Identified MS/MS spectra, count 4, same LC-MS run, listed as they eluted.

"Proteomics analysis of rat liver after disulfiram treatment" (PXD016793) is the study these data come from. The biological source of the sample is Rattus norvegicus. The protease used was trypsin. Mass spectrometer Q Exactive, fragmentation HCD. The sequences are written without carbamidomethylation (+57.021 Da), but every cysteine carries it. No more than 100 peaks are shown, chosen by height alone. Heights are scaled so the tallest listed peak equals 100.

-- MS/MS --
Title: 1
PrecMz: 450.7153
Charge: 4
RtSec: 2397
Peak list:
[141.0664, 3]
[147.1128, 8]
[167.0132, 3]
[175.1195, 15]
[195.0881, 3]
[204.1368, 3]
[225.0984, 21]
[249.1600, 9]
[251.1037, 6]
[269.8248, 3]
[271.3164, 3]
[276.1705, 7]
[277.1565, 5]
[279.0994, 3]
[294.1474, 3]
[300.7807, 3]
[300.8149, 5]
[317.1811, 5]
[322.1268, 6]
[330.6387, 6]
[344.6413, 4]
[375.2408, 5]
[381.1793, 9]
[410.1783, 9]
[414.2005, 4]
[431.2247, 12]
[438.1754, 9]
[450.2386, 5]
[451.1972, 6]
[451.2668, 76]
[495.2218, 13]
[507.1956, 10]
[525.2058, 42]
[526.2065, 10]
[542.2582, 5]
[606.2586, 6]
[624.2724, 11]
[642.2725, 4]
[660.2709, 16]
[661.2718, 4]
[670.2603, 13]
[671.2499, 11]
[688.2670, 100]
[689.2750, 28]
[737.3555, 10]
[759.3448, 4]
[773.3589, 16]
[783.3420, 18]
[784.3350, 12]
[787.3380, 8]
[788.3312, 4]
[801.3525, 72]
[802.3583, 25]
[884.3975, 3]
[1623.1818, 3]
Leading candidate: FKVEYHAGGSTQNSM[+15.9949]K, probability 90%
Interpreted peaks: 495.2218 y(4); 431.2247 y(4)-CH4SO; 381.1793 y(3); 147.1128 y(1); 276.1705 b(2); 606.2586 y(5)-NH3; 375.2408 b(3); 317.1811 y(3)-CH4SO; 294.1474 y(2)

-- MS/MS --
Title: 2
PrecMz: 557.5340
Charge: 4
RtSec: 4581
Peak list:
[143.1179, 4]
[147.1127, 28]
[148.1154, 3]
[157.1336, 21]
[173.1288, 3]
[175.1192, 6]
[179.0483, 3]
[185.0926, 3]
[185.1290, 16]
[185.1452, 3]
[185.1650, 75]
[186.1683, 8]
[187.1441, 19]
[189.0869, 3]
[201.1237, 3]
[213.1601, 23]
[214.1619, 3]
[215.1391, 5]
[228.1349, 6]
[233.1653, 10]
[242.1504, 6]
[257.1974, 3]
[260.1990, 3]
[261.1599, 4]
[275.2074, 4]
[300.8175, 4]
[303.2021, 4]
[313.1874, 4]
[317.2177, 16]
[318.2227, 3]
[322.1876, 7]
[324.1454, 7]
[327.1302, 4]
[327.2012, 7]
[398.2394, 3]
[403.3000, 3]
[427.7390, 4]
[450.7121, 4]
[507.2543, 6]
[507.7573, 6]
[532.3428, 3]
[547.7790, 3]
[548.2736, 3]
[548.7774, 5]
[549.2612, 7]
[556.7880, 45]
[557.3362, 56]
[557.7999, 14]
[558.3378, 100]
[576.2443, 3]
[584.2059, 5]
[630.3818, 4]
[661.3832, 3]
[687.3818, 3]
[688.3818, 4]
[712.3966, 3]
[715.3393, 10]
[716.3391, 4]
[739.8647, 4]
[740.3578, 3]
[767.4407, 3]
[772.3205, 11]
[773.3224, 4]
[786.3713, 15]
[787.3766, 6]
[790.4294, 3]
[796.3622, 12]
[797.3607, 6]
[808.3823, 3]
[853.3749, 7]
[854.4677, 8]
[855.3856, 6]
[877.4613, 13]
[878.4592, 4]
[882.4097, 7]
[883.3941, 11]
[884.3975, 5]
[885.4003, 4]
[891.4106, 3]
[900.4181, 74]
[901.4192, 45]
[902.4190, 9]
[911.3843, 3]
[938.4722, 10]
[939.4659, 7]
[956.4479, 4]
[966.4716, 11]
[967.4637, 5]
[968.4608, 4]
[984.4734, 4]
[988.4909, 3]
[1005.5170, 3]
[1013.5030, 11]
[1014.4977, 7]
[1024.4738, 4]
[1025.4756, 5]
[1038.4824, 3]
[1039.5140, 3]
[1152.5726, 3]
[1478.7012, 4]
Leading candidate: LALQWHPDNFQSEEEKKK, probability 99%
Interpreted peaks: 147.1127 y(1); 157.1336 a(2); 185.1290 b(2); 877.4613 y(7); 1013.5030 y(16)-NH3++; 322.1876 y(5)-H2O++; 275.2074 y(2); 878.4592 y(7) M+1; 956.4479 y(15)-H2O++; 739.8647 y(12)++; 313.1874 int. ALQ; 1478.7012 y(12); 327.1302 int. PDN; 257.1974 y(2)-H2O; 661.3832 y(5); 148.1154 y(1) M+1; 403.3000 y(3); 1152.5726 y(9); 988.4909 y(8)-NH3; 790.4294 y(6); 808.3823 y(13)++; 1005.5170 y(8); 532.3428 y(4)

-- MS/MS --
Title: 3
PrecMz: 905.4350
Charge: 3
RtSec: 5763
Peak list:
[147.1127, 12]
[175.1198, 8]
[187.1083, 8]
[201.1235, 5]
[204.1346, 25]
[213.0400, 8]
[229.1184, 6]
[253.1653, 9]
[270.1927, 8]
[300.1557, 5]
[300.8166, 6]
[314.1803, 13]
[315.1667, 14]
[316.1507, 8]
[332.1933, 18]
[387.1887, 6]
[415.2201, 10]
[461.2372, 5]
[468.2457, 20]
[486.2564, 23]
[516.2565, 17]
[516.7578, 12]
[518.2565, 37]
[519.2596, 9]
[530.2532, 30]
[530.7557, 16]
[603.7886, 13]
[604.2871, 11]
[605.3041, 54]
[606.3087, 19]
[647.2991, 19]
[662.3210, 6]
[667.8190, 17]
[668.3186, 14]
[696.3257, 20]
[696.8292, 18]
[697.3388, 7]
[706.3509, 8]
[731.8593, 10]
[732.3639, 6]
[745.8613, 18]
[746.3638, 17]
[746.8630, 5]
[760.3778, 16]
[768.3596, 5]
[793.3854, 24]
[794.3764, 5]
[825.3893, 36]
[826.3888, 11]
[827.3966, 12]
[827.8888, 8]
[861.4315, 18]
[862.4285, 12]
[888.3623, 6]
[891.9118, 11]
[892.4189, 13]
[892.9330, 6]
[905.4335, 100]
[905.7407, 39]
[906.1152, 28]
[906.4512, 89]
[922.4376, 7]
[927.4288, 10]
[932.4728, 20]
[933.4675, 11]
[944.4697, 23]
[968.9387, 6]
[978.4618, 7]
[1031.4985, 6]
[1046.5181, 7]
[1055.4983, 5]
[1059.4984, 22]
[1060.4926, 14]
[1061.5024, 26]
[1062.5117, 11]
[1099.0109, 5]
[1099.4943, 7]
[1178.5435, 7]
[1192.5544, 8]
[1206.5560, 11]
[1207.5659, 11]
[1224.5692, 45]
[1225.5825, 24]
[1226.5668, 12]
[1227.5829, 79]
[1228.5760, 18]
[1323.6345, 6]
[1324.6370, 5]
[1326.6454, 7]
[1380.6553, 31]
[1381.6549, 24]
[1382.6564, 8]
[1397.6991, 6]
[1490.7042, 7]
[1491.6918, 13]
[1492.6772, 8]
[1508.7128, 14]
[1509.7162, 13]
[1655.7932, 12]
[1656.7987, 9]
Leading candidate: LRGYDYGPHFQGVYEATLEGEQGK, probability 99%
Interpreted peaks: 905.4335 parent+++; 605.3041 b(5); 1224.5692 y(11); 518.2565 y(5); 825.3893 b(7); 1380.6553 y(13); 530.2532 b(9)++; 1061.5024 y(10); 204.1346 y(2); 1225.5825 y(11) M+1; 1381.6549 y(13) M+1; 1059.4984 b(9); 932.4728 y(9); 696.3257 b(12)++; 647.2991 y(6); 606.3087 b(5) M+1; 861.4315 y(8); 332.1933 y(3); 745.8613 b(13)++; 696.8292 b(12)++ M+1; 746.3638 b(13)++ M+1; 667.8190 b(11)++; 760.3778 y(7); 530.7557 b(9)++ M+1; 315.1667 y(3)-NH3; 668.3186 b(11)++ M+1; 1060.4926 b(9) M+1; 1508.7128 y(14); 1491.6918 y(14)-NH3; 892.4189 b(15)++ M+1; 314.1803 y(3)-H2O; 1509.7162 y(14) M+1; 603.7886 b(10)++; 147.1127 y(1); 862.4285 y(8) M+1; 1655.7932 y(15); 827.3966 b(14)++; 1206.5560 b(10); 1062.5117 y(10) M+1; 604.2871 b(10)++ M+1; 891.9118 b(15)++; 826.3888 b(7) M+1; 1207.5659 b(10) M+1; 415.2201 int. EATL; 927.4288 b(16)++; 519.2596 y(5) M+1; 1656.7987 y(15) M+1; 253.1653 b(2)-NH3; 270.1927 b(2); 1382.6564 y(13) M+2; 187.1083 y(2)-NH3; 922.4376 b(8); 1490.7042 b(13); 1031.4985 a(9); 968.9387 b(17)-H2O++; 1323.6345 y(12); 662.3210 y(12)++; 300.1557 int. LEG; 1324.6370 y(12) M+1; 768.3596 b(6); 461.2372 y(4); 1055.4983 y(19)++; 1099.0109 b(19)++; 746.8630 b(13)++ M+2

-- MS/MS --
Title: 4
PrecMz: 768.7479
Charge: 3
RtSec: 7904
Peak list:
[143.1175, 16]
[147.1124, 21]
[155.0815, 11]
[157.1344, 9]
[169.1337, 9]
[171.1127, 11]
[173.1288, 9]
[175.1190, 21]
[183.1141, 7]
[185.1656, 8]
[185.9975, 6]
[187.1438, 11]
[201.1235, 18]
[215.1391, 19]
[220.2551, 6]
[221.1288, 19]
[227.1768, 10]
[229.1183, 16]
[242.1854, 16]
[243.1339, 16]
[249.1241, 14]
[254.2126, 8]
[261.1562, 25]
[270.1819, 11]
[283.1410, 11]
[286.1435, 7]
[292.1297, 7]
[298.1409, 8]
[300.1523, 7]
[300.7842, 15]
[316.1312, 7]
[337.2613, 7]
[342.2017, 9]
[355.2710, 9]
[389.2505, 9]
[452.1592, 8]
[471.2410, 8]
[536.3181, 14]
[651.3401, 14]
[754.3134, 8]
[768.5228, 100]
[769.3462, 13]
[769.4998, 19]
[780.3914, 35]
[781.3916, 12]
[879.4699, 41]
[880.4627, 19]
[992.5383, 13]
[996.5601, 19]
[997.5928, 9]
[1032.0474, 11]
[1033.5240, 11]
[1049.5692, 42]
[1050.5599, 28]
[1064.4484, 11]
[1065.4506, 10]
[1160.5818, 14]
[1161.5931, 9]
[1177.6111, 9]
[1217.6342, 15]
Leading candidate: LKLEVELGNMQGLVEDFKNK, probability 99%
Interpreted peaks: 1049.5692 y(9); 879.4699 y(7); 780.3914 y(6); 261.1562 y(2); 147.1124 y(1); 996.5601 b(9); 215.1391 int. LE-CO; 201.1235 int. EV-CO; 143.1175 int. LG-CO; 243.1339 int. LE; 229.1183 int. EV; 242.1854 b(2); 536.3181 y(4); 1160.5818 y(10)-NH3; 651.3401 y(5); 992.5383 y(8); 781.3916 y(6) M+1; 171.1127 int. LG; 270.1819 int. GLV; 1032.0474 y(18)++; 389.2505 y(3); 169.1337 b(3)-H2O++; 1161.5931 y(10)-NH3 M+1; 1177.6111 y(10); 355.2710 b(3); 342.2017 int. LEV; 471.2410 int. LEVE; 300.1523 int. ELG; 337.2613 b(3)-H2O